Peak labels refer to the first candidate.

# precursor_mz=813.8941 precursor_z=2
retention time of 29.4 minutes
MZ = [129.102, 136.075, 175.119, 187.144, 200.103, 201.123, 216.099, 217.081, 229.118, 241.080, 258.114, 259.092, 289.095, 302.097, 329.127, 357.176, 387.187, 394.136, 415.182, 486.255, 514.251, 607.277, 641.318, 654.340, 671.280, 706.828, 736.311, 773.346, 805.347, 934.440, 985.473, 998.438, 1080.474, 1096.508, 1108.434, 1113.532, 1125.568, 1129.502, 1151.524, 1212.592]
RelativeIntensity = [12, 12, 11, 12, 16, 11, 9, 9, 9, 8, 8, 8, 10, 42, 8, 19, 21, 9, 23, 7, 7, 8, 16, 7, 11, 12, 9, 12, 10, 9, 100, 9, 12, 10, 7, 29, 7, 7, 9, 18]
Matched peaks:
* 175.119 = y1
* 985.473 = y8
* 1113.532 = y9
* 1212.592 = y10
* 302.097 = b3
* 415.182 = b4
* 514.251 = b5
* 1096.508 = y9-NH3
* 654.340 = y11-H2O++
* 387.187 = a4
* 486.255 = a5
* 201.123 = int(DI-CO)
* 229.118 = int(DI)
* 136.075 = immonium Y
Ranked matches:
#1 ADDIVQPGQTYTYR, probability 0.90
PTMs: none
Share of listed intensity explained: 54%
Backbone bonds with an ion: 5 of 13
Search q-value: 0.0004
Precursor neutral mass: 1625.774 Da
Stretches of unproven order: A1-D3, P7-Y13

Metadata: The protease used was trypsin. The data were collected using HCD fragmentation.